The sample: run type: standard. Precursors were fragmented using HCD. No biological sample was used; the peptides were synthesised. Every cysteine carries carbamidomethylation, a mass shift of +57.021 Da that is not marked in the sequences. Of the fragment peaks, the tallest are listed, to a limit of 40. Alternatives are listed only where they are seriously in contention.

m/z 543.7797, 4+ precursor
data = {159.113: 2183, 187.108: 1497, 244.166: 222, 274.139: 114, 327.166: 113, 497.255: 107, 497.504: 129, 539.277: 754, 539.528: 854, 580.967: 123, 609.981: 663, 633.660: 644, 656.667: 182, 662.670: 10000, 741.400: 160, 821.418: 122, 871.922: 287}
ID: SVSASVCPIKPSDSDRIEPK - 0.90
Calculated monoisotopic mass: 2171.0892 Da
Explained intensity: 97%
Cleavages seen: 7 of 19
Annotated peaks: 159.113 = a2, 187.108 = b2, 244.166 = y2, 274.139 = b3, 327.166 = b4-H2O, 497.255 = y18 4+, 497.504 = y18 4+ isotope, 539.277 = precursor-H2O 4+, 539.528 = precursor-NH3 4+, 580.967 = y15 3+, 609.981 = y16 3+, 633.660 = y17 3+, 662.670 = y18 3+, 741.400 = y13 2+, 821.418 = y14 2+